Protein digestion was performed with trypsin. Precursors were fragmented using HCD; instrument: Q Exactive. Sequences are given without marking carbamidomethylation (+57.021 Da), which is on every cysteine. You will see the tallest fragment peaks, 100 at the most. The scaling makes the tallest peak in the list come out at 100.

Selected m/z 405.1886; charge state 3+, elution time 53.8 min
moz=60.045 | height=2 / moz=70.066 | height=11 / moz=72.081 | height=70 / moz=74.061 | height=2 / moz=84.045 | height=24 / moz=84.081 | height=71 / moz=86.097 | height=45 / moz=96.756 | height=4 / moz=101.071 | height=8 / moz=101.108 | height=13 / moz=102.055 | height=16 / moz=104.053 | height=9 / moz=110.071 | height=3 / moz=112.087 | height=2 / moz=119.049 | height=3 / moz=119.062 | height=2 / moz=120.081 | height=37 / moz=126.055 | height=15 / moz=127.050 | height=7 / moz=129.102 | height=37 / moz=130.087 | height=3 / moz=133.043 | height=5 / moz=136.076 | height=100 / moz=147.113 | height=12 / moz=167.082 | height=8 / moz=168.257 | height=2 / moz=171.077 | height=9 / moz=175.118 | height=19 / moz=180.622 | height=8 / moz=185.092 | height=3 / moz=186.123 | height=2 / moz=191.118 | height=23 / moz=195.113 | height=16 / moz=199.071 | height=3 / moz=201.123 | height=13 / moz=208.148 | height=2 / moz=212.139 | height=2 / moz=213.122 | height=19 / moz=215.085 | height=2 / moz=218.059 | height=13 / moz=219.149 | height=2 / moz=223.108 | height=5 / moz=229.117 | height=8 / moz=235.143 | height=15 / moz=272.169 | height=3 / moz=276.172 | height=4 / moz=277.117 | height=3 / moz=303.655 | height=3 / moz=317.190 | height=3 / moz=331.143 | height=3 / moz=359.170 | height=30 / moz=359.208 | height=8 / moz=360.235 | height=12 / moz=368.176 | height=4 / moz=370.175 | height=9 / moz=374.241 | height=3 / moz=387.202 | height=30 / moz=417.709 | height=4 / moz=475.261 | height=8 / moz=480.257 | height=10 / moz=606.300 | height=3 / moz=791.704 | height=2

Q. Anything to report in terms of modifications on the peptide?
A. None to report.

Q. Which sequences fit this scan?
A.
1. ESYVEMDGKR 0.99

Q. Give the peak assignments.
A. 175.118: y1 | 360.235: y3 | 180.622: y3^2 | 475.261: y4 | 606.300: y5 | 303.655: y5^2 | 368.176: y6^2 | 417.709: y7^2 | 359.170: y6-18^2 | 199.071: b2-18 | 102.055: a1 | 60.045: imm S | 72.081: imm V | 84.045: imm E-18 | 84.081: imm K-17 | 101.108: imm K | 104.053: imm M | 112.087: imm R-17 | 136.076: imm Y